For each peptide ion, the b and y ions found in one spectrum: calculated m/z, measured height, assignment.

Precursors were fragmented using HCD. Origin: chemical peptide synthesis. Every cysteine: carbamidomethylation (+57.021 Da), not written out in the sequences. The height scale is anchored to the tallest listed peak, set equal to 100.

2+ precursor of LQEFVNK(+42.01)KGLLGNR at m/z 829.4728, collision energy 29
[175.12, 9][y1] [242.15, 82][b2] [346.18, 43][y3] [371.19, 46][b3]
[459.27, 41][y4] [518.26, 24][b4] [570.85, 11][y10 2+] [572.35, 9][y5]
[617.33, 18][b5] [629.37, 100][y6] [644.38, 66][y11 2+] [708.90, 82][y12 2+]
[757.47, 62][y7] [772.93, 51][y13 2+] [901.48, 12][b7] [927.57, 36][y8]
[1041.62, 99][y9] [1140.68, 58][y10] [1287.75, 23][y11] [1312.76, 9][b11]
[1416.80, 57][y12]

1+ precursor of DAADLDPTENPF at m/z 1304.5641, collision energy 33
[166.09, 1][y1] [187.07, 34][b2] [258.11, 34][b3] [263.14, 100][y2]
[373.14, 59][b4] [377.18, 26][y3] [486.22, 35][b5] [506.22, 3][y4]
[601.25, 38][b6] [607.27, 1][y5] [698.30, 4][b7] [704.33, 62][y6]
[799.35, 8][b8] [928.39, 16][b9] [1042.43, 8][b10]

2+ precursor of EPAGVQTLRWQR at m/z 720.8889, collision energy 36
[175.12, 28][y1] [227.10, 4][b2] [303.18, 4][y2] [355.16, 1][b4]
[454.23, 1][b5] [489.26, 12][y3] [494.28, 3][y7 2+] [543.81, 1][y8 2+]
[572.32, 4][y9 2+] [607.84, 5][y10 2+] [656.37, 100][y11 2+] [952.52, 5][b9]
[987.55, 5][y7] [1138.60, 1][b10] [1143.64, 3][y9] [1214.68, 3][y10]
[1266.66, 5][b11]

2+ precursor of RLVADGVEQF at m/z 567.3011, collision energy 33
[166.09, 56][y1] [270.19, 2][b2] [278.17, 2][b5 2+] [294.14, 20][y2]
[306.68, 5][b6 2+] [356.21, 5][b7 2+] [369.26, 12][b3] [420.73, 3][b8 2+]
[423.19, 2][y3] [440.30, 9][b4] [555.32, 33][b5] [612.35, 70][b6]
[711.41, 100][b7] [840.46, 74][b8] [968.52, 19][b9]

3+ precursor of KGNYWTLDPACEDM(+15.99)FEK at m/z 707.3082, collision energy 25
[147.11, 7][y1] [186.12, 2][b2] [276.16, 2][y2] [300.17, 1][b3]
[375.68, 2][b6 2+] [423.22, 6][y3] [463.23, 6][b4] [487.68, 18][y7 2+]
[489.74, 9][b8 2+] [523.20, 1][y8 2+] [538.26, 20][b9 2+] [570.26, 5][y4]
[571.73, 100][y9 2+] [573.78, 3][b10 2+] [629.24, 14][y10 2+] [649.31, 14][b5]
[653.80, 1][b11 2+] [685.29, 12][y5] [750.36, 19][b6] [814.33, 19][y6]
[863.44, 16][b7] [974.36, 44][y7] [978.47, 73][b8] [1045.40, 11][y8]
[1142.45, 21][y9] [1146.56, 12][b10] [1257.48, 5][y10]